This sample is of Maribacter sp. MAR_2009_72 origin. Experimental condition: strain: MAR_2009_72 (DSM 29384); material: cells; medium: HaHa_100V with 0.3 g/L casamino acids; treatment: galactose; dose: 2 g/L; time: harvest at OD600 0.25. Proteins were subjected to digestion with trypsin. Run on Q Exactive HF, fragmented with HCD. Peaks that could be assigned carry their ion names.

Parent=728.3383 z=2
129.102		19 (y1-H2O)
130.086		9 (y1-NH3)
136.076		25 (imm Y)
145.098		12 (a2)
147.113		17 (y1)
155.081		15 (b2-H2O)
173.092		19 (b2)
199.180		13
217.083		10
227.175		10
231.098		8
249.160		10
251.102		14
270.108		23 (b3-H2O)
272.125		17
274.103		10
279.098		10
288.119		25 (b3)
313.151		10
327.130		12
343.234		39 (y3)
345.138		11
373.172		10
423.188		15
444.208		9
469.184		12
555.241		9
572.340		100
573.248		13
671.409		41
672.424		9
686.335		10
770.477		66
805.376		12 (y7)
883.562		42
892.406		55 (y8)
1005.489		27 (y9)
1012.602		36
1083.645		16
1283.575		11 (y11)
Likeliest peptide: ATDYLSDDMTPVK
Confidence: 99%
PTMs: none | Molecular formula: C62H98N14O24S | Calculated monoisotopic mass: 1454.6599 Da | Intensity explained: 37% | Bonds covered: 7 of 12 | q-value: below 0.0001 | Observed mass: 1454.662 Da | Residues whose order the peaks leave open: A1-T2, D7-T10, P11-V12